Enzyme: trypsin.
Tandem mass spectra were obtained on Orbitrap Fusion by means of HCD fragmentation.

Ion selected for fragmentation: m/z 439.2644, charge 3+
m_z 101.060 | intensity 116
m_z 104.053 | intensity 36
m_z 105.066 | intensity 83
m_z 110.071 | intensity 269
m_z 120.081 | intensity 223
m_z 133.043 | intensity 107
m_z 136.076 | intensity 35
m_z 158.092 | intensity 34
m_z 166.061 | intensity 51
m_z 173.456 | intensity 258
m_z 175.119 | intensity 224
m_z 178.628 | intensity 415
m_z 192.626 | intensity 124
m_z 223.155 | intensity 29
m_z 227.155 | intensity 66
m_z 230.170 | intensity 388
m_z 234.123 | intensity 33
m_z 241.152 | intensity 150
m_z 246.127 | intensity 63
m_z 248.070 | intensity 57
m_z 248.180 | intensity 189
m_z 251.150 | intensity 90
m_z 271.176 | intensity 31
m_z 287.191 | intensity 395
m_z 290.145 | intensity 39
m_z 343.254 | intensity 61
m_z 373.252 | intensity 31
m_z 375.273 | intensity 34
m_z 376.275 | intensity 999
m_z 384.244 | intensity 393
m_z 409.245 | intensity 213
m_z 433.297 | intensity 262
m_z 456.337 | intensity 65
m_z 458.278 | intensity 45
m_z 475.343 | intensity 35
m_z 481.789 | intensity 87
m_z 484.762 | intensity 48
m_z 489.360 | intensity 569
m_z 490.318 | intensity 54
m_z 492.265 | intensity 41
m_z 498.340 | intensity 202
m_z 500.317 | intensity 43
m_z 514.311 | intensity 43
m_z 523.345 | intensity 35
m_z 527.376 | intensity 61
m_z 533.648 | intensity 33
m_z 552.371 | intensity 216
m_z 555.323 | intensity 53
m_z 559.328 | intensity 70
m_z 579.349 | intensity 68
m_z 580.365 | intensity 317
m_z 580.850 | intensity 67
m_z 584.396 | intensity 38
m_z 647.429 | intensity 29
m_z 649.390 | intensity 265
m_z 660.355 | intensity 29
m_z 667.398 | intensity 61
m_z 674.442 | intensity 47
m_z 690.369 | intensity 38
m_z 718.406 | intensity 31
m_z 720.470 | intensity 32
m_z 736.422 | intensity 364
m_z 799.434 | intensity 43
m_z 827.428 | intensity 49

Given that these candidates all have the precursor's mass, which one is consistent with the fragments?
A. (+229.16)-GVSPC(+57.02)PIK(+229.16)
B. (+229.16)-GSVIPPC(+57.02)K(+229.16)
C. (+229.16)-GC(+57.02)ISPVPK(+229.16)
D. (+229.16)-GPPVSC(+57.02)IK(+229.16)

D, that is, (+229.16)-GPPVSC(+57.02)IK(+229.16).

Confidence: 99%
Interpreted peaks:
376.275,y1 +K(+229.16)
489.360,y2 +I
649.390,y3 +C(+57.02)
736.422,y4 +S
287.191,b1 +(+229.16)-G
384.244,b2 +P
580.365,b4 +PV
667.398,b5 +S
827.428,b6 +C(+57.02)
718.406,y4-H2O
409.245,y5-H2O++
552.371,a4
799.434,a6
248.070,SC(+57.02) internal
133.043,immonium C(cam)
230.170,tag ion